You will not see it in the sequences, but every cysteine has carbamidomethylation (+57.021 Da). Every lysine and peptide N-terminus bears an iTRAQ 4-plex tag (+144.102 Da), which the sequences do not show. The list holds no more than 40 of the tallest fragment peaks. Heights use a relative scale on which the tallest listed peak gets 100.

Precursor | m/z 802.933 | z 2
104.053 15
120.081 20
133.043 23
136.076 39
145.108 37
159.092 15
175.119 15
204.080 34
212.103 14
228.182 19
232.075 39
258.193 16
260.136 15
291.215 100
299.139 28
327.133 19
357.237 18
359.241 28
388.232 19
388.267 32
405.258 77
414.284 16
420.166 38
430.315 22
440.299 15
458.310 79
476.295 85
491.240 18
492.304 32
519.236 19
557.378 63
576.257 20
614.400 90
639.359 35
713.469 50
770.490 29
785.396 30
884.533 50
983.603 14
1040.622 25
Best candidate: ITVVGVGNVGMACAI, 0.99
Modifications: only the fixed ones
Molecular formula: C66[13C]3H121N18[15N]O20S2
Explained intensity: 41%
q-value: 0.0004
From protein: L-lactate dehydrogenase C chain (Ldhc, P00342)
Position in protein: 23-37
Organism: Mus musculus
Cleavage: one end was not made by the enzyme
Order taken from the database: M11-I15
Identified fragments: {"b1+": 258.193, "b2+": 359.241, "b3+": 458.310, "b4+": 557.378, "b5+": 614.400, "b6+": 713.469, "b7+": 770.490, "b8+": 884.533, "b9+": 983.603, "b10+": 1040.622, "b3-H2O+": 440.299, "a3+": 430.315, "immonium M": 104.053, "immonium C(cam)": 133.043, "tag ion": 145.108}

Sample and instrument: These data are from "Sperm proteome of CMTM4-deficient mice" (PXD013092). Organism: Mus musculus. Sample conditions: material: sperm; itraq mix: Cmtm4 knockout and wild type. Cleavage enzyme: trypsin. Tandem mass spectra were obtained on Q Exactive.